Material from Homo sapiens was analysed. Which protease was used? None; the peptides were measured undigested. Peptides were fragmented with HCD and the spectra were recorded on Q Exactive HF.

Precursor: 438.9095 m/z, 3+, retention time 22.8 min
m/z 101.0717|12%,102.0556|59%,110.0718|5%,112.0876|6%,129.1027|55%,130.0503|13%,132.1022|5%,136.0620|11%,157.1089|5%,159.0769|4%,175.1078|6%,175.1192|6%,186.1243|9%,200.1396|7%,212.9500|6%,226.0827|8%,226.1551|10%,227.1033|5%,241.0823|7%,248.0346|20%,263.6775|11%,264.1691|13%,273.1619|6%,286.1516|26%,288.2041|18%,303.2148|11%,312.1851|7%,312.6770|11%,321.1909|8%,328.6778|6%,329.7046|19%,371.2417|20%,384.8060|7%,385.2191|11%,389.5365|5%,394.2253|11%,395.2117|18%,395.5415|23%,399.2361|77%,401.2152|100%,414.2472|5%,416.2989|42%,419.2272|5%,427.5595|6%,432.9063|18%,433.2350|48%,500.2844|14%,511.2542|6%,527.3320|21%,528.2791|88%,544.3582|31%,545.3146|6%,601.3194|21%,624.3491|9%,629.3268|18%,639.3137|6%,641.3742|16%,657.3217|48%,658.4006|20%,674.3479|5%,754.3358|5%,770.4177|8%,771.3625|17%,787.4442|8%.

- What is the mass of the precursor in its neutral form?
  1313.707 Da = 3 × (m/z − 1.00728).

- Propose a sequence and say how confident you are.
  1. REIEENQKRI [very strong, 99%]

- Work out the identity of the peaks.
  101.0717,Q immonium
102.0556,E immonium
112.0876,R-NH3 immonium
132.1022,y1+
200.1396,y3-NH3++
264.1691,y4-NH3++
286.1516,b2+
288.2041,y2+
321.1909,y5-NH3++
329.7046,y5++
371.2417,a3+
385.2191,y6-H2O++
394.2253,y6++
399.2361,b3+
416.2989,y3+
432.9063,precursor-H2O+++
433.2350,precursor-NH3+++
500.2844,a4+
511.2542,b4-NH3+
527.3320,y4-NH3+
528.2791,b4+
544.3582,y4+
629.3268,a5+
639.3137,b5-H2O+
641.3742,y5-NH3+
657.3217,b5+
658.4006,y5+
754.3358,b6-NH3+
770.4177,y6-NH3+
771.3625,b6+
787.4442,y6+

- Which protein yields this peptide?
  Structural maintenance of chromosomes protein 1A (SMC1A, Q14683), residues 426 to 435.